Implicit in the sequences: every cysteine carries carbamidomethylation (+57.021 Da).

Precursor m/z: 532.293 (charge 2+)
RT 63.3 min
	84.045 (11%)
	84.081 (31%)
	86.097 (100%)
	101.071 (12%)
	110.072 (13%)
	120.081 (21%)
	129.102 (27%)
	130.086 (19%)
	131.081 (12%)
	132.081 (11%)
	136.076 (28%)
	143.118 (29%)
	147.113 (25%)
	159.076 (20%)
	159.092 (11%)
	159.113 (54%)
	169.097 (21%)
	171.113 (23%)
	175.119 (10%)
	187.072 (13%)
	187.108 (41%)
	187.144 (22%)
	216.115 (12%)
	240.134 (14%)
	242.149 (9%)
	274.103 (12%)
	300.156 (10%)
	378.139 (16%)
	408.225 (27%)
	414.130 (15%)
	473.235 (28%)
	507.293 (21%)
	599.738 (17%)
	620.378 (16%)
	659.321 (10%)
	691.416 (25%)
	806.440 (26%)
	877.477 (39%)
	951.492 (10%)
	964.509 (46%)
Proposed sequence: VSADALVNFK (0.99)
Modified residues: none
Chemical formula: C48H78N12O15
Explained intensity: 69%
Observed mass: 1062.571 Da
Residues the ladder does not order: N8-F9
Ion assignments: 84.081 (immonium K-17), 86.097 (immonium L/I), 120.081 (immonium F), 129.102 (y_1-18), 130.086 (y_1-17), 131.081 (int. SA-28), 147.113 (y_1), 159.076 (int. SA), 159.113 (a_2), 169.097 (b_2-18), 187.072 (int. AD), 187.108 (b_2), 240.134 (b_3-18), 274.103 (int. SAD), 300.156 (int. DAL), 408.225 (y_3), 507.293 (y_4), 620.378 (y_5), 691.416 (y_6), 806.440 (y_7), 877.477 (y_8), 964.509 (y_9)

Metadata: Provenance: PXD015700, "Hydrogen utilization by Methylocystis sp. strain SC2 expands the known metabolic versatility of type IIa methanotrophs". Species of origin: Methylocystis hydrogenophila. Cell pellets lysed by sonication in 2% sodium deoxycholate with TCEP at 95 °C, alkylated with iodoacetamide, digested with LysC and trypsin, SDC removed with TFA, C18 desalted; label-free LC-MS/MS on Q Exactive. Sample conditions: strain: SC2; material: cells. The protein sample was treated with trypsin for digestion. Source instrument: Q Exactive.